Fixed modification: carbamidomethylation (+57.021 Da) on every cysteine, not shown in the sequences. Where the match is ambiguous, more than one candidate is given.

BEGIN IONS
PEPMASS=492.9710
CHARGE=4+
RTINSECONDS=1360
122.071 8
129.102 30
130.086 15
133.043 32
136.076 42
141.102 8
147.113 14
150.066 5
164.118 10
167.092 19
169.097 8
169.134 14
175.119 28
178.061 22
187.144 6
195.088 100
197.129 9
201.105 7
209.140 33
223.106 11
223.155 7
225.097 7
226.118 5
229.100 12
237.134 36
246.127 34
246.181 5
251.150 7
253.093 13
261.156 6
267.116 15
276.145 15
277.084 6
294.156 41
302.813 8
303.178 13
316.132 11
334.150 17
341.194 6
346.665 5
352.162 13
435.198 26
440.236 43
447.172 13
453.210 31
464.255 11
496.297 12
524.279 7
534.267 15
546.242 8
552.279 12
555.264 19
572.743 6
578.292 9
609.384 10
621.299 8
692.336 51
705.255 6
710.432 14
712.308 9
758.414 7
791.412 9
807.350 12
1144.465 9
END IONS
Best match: HVDTVCISSYDHDHQR (99%)
Formula: C81H121N27O29S; Calculated mass: 1967.8544 Da; Bonds covered: 12 of 15; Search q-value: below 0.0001; Source protein: Xanthine-guanine phosphoribosyltransferase (gpt, B4EUU7); Residues: 54-69; Taxon: Proteus mirabilis
Peaks accounted for: immonium C(cam) at 133.043, immonium Y at 136.076, y1+ at 175.119, a2+ at 209.140, b2+ at 237.134, y2+ at 303.178, b3-H2O+ at 334.150, y5++ at 346.665, b3+ at 352.162, b4-H2O+ at 435.198, y3+ at 440.236, b4+ at 453.210, b5-H2O+ at 534.267, b5+ at 552.279, y4+ at 555.264, y9++ at 572.743, b6+ at 712.308, y6+ at 807.350

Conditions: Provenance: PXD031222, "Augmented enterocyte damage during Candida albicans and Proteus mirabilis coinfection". Organisms in this study: Candida albicans and Proteus mirabilis HI4320. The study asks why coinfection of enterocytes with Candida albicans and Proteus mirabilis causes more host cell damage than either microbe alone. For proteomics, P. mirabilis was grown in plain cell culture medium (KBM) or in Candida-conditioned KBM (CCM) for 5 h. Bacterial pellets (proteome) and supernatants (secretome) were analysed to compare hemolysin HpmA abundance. Sample conditions: strain: HI4320; medium: KBM cell culture medium; treatment: none (unconditioned medium); time: 5 h. The protease used was trypsin. Instrument used: Q Exactive HF.